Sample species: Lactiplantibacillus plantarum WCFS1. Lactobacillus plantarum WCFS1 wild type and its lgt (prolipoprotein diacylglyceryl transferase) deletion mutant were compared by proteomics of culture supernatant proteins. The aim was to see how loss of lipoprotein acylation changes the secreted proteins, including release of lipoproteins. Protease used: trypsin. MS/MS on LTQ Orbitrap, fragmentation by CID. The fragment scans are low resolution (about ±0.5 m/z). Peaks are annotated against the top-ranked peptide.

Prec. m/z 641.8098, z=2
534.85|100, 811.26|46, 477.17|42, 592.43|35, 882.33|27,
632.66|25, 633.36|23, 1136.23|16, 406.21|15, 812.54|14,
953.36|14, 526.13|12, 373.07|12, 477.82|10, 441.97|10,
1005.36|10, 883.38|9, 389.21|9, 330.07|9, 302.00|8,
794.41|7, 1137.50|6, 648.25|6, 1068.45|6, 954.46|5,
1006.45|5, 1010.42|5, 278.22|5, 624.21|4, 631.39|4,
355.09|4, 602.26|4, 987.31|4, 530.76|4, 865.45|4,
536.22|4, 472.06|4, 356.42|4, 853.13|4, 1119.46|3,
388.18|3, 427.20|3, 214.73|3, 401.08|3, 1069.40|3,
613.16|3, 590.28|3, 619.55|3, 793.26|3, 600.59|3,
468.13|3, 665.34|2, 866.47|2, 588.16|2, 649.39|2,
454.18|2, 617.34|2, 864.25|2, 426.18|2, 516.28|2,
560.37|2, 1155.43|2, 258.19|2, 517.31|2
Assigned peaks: 534.85 -> y9++ | 811.26 -> y6 | 477.17 -> y8++ | 592.43 -> y10++ | 882.33 -> y7 | 632.66 -> p-H2O++ | 406.21 -> y3 | 953.36 -> y8 | 373.07 -> a4 | 441.97 -> y7++ | 1005.36 -> b9 | 883.38 -> y7 iso1 | 330.07 -> b3 | 302.00 -> a3 | 648.25 -> y5 | 1068.45 -> y9 | 954.46 -> y8 iso1 | 1006.45 -> b9 iso1 | 987.31 -> b9-H2O | 472.06 -> b5 | 1119.46 -> b10-NH3 | 388.18 -> y3-H2O | 401.08 -> b4 | 1069.40 -> y9 iso1 | 649.39 -> y5 iso1 | 454.18 -> b5-H2O | 516.28 -> y4-H2O
Candidate: VDDAAYNKQMK, probability 99%
PTMs: none
Theoretical neutral mass: 1281.6023 Da
Precursor mass error: +2.1 ppm
Matched intensity: 69%
Cleavages seen: 8 of 10
From protein: Lipoprotein, FMN-binding protein (lp_1070, F9UMN8)
Species: Lactiplantibacillus plantarum
Order not fixed by the main ion series: N7-K8, M10-K11